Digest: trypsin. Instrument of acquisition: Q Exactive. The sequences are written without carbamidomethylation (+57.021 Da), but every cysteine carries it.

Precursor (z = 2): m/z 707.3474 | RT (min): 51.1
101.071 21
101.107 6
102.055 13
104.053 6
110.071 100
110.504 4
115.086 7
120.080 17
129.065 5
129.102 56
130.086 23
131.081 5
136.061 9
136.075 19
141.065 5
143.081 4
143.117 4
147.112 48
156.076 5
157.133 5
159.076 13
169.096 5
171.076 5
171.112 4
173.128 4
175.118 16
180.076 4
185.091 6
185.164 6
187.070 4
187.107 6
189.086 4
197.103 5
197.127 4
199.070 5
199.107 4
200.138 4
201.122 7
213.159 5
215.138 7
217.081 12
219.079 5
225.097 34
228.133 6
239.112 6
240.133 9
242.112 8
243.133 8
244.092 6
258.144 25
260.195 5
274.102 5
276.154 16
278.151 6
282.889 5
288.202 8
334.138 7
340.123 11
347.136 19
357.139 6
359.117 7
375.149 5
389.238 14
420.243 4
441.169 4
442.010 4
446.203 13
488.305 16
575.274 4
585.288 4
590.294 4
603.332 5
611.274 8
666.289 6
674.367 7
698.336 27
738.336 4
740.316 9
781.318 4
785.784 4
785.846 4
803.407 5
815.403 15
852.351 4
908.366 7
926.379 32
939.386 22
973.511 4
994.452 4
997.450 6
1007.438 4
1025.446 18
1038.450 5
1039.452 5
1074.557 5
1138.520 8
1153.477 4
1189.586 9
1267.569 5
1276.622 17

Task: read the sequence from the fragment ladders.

Neutral precursor mass: 1412.680 Da, from m/z 707.3474 at charge 2+.

In the y series, reading runs from the C-terminus and begins at water plus a proton (19.018):
y1 147.112: +128.094 = K
y2 276.154: +129.042 = E
y3 389.238: +113.084 = L/I
y4 488.305: +99.067 = V
y5 603.332: +115.027 = D
y6 674.367: +71.035 = A
y7 803.407: +129.040 = E
y9 973.511: +170.104 = possibly A + V, or G + L/I
y10 1074.557: +101.046 = T
y11 1189.586: +115.029 = D
y12 1276.622: +87.036 = S
Final y -> MH+: 137.07 = H

b series, reading in from the N-terminus, initial value a proton (1.007):
b2 225.097: +224.090 = possibly H + S
b3 340.123: +115.026 = D
b4 441.169: +101.046 = T
b6 611.274: +170.105 = possibly A + V, or G + L/I
b7 740.316: +129.042 = E
b? 926.379: +186.063 = possibly W, or A + D, or E + G
b? 1025.446: +99.067 = V
b? 1138.520: +113.074 = L/I
b? 1267.569: +129.049 = E
Beyond the last b ion, up to the whole peptide (MH+, less water): 128.11 = K

The steps fix HSDT[170.105 Da]EADVLEK, where a mass stands for residues that they leave open. Leu and Ile weigh the same, so both are written L.

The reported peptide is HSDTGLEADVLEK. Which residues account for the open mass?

GL weighs 170.106, for the gap of 170.105.
The peptide's calculated mass is 1412.678 Da.

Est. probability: 0.99
Annotated peaks:
ion	m/z
H immonium	110.071
y1-H2O+	129.102
y1+	147.112
b2+	225.097
b9+	926.379
prec-H2O++	698.336
y2-H2O+	258.144
y1-NH3+	130.086
b10+	1025.446
y12+	1276.622
y2+	276.154
y4+	488.305
y3+	389.238
E immonium	102.055
internal TG	159.076
internal DT	217.081
b3+	340.123
y11+	1189.586
b7+	740.316
b11+	1138.520
b6+	611.274
internal LE	243.133
b9-H2O+	908.366
y6+	674.367
internal LE-CO	215.138
K immonium	101.107
a10+	997.450
internal VL-CO	185.164
internal TG-CO	131.081
y7+	803.407
internal VL	213.159
internal DTG	274.102
y5+	603.332
internal TG-H2O	141.065
b12+	1267.569
a2+	197.103
y10+	1074.557
internal DT-H2O	199.070
internal DT-CO	189.086
b10-H2O+	1007.438
internal AD	187.070
b4+	441.169
internal GL-CO	143.117
y9+	973.511
internal GL	171.112